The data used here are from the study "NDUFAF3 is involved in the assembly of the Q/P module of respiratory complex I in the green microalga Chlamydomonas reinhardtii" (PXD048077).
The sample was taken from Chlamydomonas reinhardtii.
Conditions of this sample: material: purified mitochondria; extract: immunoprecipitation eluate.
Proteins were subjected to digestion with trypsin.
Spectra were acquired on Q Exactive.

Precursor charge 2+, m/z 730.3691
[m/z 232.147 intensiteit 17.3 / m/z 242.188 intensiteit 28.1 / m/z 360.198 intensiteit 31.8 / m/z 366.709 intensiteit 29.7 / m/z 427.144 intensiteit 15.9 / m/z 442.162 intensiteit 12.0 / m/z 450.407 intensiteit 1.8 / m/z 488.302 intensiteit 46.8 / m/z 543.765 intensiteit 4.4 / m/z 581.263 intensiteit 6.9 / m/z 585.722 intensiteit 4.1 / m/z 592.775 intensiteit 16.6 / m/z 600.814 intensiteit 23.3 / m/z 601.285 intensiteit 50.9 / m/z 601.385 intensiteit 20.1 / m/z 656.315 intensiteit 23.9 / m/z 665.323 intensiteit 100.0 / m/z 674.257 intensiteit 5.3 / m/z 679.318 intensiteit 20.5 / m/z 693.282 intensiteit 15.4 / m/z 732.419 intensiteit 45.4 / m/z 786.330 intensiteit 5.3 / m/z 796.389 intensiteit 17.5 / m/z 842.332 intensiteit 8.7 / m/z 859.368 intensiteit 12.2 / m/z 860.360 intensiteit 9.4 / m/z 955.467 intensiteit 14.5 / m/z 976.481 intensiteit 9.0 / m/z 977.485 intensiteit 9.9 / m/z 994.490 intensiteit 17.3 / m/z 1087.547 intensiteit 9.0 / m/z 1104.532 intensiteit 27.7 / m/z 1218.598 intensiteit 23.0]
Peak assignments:
- 360.198: y3
- 488.302: y4
- 601.385: y5
- 732.419: y6
- 366.709: y6++
- 976.481: y8
- 1104.532: y9
- 1218.598: y10
- 859.368: b7
- 543.765: y9-H2O++
- 601.285: y10-NH3++
- 665.323: y11-NH3++
- 581.263: b5-H2O
- 842.332: b7-NH3
- 242.188: internal IK
- 977.485: y8 M+1
Rank 1: IQNQDEMIKQGR (high, 99%)
Chemical formula: C59H102N20O21S | Calculated mass: 1458.7249 Da | Error: -0.9 ppm | Share of listed intensity explained: 67% | Bond coverage: 7 of 11 | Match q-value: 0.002 | Protein match: ADP,ATP carrier protein (ABT, P27080) | Cleavage: one end was not made by the enzyme | Order not shown by the fragments: I1-Q2, D5-E6, Q10-R12